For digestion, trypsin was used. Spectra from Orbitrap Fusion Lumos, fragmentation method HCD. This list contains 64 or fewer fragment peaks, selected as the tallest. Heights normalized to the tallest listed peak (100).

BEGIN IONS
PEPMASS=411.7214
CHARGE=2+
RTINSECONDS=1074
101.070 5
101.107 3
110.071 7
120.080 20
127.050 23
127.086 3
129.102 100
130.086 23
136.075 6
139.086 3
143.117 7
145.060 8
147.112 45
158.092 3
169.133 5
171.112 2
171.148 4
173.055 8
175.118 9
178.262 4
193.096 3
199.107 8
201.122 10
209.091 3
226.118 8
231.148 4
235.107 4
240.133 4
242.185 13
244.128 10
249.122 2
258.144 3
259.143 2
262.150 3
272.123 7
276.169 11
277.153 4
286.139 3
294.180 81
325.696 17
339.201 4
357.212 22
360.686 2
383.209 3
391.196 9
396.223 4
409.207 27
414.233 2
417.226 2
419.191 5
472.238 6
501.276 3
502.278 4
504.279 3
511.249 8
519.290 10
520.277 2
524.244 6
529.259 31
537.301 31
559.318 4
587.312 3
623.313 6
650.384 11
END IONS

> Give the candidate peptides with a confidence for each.
GDLKDFK, secure

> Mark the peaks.
| m/z | ion |
|---|---|
| 101.107 | imm. K |
| 120.080 | imm. F |
| 129.102 | y1-H2O |
| 130.086 | y1-NH3 |
| 145.060 | a2 |
| 147.112 | y1 |
| 173.055 | b2 |
| 199.107 | b4-NH3++ |
| 242.185 | internal LK |
| 244.128 | internal KD |
| 258.144 | a3 |
| 276.169 | y2-H2O |
| 277.153 | y2-NH3 |
| 286.139 | b3 |
| 294.180 | y2 |
| 325.696 | y5++ |
| 357.212 | internal DLK |
| 383.209 | y6++ |
| 391.196 | y3-H2O |
| 396.223 | b4-H2O |
| 409.207 | y3 |
| 414.233 | b4 |
| 472.238 | internal DLKD |
| 504.279 | internal LKDF |
| 511.249 | b5-H2O |
| 519.290 | y4-H2O |
| 520.277 | y4-NH3 |
| 529.259 | b5 |
| 537.301 | y4 |
| 650.384 | y5 |

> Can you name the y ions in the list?
y1, y2, y3, y4, y5 and y6.

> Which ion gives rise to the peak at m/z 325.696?
The m/z 325.696 peak is y5++, meaning the last 5 residues (LKDFK), charge 2+.

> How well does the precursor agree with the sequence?
Using the theoretical m/z of 411.7214, one obtains an error of -0.1 ppm.